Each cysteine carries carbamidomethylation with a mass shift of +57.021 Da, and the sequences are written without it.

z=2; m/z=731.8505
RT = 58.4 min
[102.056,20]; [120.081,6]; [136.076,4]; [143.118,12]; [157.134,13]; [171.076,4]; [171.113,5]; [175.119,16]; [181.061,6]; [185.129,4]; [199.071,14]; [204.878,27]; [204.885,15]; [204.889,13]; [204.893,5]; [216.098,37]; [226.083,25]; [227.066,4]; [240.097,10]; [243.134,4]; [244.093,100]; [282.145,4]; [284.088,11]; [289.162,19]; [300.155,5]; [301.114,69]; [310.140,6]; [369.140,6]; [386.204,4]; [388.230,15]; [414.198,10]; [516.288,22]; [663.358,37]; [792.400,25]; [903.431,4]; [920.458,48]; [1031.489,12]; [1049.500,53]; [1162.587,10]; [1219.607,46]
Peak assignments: 244.09 b2, 301.11 b3, 1049.50 y8, 920.46 y7, 1219.61 y10, 663.36 y5, 216.10 a2, 792.40 y6, 226.08 b2-H2O, 516.29 y4, 102.06 imm. E, 289.16 y2, 175.12 y1, 388.23 y3, 143.12 int(GL-CO), 1031.49 y8-H2O, 284.09 b3-NH3, 1162.59 y9, 414.20 b4, 120.08 imm. F, 171.11 int(GL), 300.16 int(EGL), 282.15 int(EGL-H2O), 243.13 int(LE), 386.20 a4, 903.43 y7-NH3, 227.07 b2-NH3
Interpretation: NEGLEQEFQVNR
Confidence in the match: 99%
Alternatives: none in contention
Mods: none
Molecular formula: C61H95N19O23
Calculated mass: 1461.6848 Da
Precursor mass error: +1.1 ppm
Explained intensity: 83%
Observed mass: 1461.686 Da

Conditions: Proteins were proteolysed with trypsin. The mass spectrometer was Q Exactive.